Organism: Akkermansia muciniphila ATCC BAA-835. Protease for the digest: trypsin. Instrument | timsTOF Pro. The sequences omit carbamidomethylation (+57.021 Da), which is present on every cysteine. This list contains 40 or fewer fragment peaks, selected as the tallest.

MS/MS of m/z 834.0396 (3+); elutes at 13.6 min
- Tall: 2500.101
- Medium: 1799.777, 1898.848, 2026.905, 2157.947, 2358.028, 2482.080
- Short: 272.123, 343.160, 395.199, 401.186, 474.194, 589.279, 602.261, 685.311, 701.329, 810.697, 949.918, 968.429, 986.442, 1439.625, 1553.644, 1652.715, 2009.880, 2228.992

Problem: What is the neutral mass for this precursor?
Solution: 2499.097 Da, where the mass equals 3 times (m/z − 1.00728).

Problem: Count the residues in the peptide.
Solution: Length: 23 residues.

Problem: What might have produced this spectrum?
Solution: AAEAMQVFVNHNSDQGPN(deam)GHGYR, probability 0.95

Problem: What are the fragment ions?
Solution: 272.12 [b_3], 343.16 [b_4], 395.20 [y_3], 401.19 [y_7++], 474.19 [b_5], 589.28 [y_5], 602.26 [b_6], 701.33 [b_7], 949.92 [y_17++], 986.44 [y_9], 1553.64 [y_14], 1652.72 [y_15], 1799.78 [y_16], 1898.85 [y_17], 2009.88 [y_18-NH3], 2026.91 [y_18], 2157.95 [y_19], 2228.99 [y_20], 2358.03 [y_21], 2500.10 [precursor]

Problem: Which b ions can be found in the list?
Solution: b3, b4, b5, b6 and b7.

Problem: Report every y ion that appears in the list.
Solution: y3, y5, y7, y9, y14, y15, y16, y17, y18, y19, y20 and y21.

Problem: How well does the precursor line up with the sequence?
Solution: By calculation the m/z is 834.0401, which means an error of -0.6 ppm.

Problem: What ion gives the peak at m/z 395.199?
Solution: Ion: y_3. m/z: 395.199. Corresponds to the last 3 residues (GYR), charge 1+.